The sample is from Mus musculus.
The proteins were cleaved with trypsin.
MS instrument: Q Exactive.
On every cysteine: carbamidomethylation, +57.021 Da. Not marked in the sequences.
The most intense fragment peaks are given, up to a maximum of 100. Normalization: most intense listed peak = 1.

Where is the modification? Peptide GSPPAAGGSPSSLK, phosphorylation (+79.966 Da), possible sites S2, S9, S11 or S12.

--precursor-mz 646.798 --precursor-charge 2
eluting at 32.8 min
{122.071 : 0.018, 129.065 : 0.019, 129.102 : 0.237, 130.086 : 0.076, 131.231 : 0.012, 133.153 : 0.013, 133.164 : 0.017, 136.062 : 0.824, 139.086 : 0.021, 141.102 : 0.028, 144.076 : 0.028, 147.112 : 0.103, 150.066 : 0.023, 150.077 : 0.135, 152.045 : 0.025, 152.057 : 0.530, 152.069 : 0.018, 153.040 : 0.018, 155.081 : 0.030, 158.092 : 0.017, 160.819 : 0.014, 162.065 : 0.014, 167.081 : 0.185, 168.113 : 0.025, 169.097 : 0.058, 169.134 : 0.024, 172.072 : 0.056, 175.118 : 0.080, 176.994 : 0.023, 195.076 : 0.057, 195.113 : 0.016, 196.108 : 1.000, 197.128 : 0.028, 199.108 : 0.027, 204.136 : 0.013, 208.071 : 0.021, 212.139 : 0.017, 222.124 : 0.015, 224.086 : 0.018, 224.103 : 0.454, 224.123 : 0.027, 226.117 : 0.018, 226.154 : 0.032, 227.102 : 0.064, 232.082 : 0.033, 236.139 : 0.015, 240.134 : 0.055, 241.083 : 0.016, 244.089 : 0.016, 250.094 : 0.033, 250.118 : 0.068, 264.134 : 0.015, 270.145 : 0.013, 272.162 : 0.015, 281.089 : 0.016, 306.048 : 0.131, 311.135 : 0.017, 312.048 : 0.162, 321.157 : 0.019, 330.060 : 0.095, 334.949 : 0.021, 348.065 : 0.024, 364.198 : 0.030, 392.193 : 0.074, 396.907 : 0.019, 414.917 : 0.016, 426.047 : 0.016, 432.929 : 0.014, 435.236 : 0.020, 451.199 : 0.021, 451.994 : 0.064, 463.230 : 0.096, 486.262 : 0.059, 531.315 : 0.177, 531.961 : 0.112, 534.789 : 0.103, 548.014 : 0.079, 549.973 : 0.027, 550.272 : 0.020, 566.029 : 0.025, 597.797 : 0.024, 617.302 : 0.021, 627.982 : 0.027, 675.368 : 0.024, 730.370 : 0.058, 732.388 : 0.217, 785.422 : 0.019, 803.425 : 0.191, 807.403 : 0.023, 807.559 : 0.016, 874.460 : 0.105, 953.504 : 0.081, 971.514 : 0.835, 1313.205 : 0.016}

It is S2, and not S9, that fits y(8) at 732.388, y(9) at 803.425 and y(11) at 971.514. y(8) at 732.388, y(9) at 803.425 and y(11) at 971.514 can be matched with the modification on S2, but not with it on S11. The signal assigned to y(8) at 732.388, y(9) at 803.425 and y(11) at 971.514 is compatible with S2 and not with S12. The peptide is GS(+79.97)PPAAGGSPSSLK, with the modification on S2.

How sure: 99%
Peaks accounted for: 129.10 = y(1)-H2O; 130.09 = y(1)-NH3; 147.11 = y(1); 224.10 = b(3)-H3PO4; 240.13 = internal PAA; 321.16 = b(4)-H3PO4; 392.19 = b(5)-H3PO4; 463.23 = b(6)-H3PO4; 486.26 = y(11)++; 531.32 = y(5); 534.79 = y(12)++; 675.37 = y(7); 732.39 = y(8); 785.42 = y(9)-H2O; 803.43 = y(9); 874.46 = y(10); 953.50 = y(11)-H2O; 971.51 = y(11)